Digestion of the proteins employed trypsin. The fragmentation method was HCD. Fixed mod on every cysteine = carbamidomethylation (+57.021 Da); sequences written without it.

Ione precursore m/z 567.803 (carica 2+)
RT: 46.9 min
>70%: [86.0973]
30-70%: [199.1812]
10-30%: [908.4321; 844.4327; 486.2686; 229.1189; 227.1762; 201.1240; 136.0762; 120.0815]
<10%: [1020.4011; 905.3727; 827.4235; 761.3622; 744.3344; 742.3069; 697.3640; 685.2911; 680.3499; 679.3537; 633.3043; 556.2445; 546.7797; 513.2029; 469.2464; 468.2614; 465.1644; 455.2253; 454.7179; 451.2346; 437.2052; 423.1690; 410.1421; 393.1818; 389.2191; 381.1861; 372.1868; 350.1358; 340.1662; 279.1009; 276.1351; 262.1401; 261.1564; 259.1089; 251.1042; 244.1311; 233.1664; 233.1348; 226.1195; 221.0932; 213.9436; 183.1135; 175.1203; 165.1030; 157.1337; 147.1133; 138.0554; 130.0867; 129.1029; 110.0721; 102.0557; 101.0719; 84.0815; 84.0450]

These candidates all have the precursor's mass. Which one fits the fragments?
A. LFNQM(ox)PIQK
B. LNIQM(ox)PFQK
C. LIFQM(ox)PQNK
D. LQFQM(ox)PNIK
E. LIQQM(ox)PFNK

Answer: C (LIFQM(ox)PQNK).

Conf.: 99%
Ion assignments:
147.1133  y1 +K
261.1564  y2 +N
389.2191  y3 +Q
486.2686  y4 +P
633.3043  y5 +M(ox)
761.3622  y6 +Q
381.1861  y6^2+
908.4321  y7 +F
454.7179  y7^2+
227.1762  b2 +LI
129.1029  y1-H2O
130.0867  y1-NH3
244.1311  y2-NH3
372.1868  y3-NH3
468.2614  y4-H2O
469.2464  y4-NH3
697.3640  y6-CH4SO
744.3344  y6-NH3
844.4327  y7-CH4SO
199.1812  a2
226.1195  int(PQ)
276.1351  int(FQ)
423.1690  int(FQM(ox))
84.0450  immonium Q-NH3
84.0815  immonium K-NH3
86.0973  immonium L/I
101.0719  immonium Q
120.0815  immonium F
Likely interfering peptide: IDYGEYMDK (2+, m/z 567.24): b2 229.1189, y2 262.1401, y3 393.1818, y4 556.2445, y5 685.2911, y6 742.3069, y7 905.3727, y8 1020.4011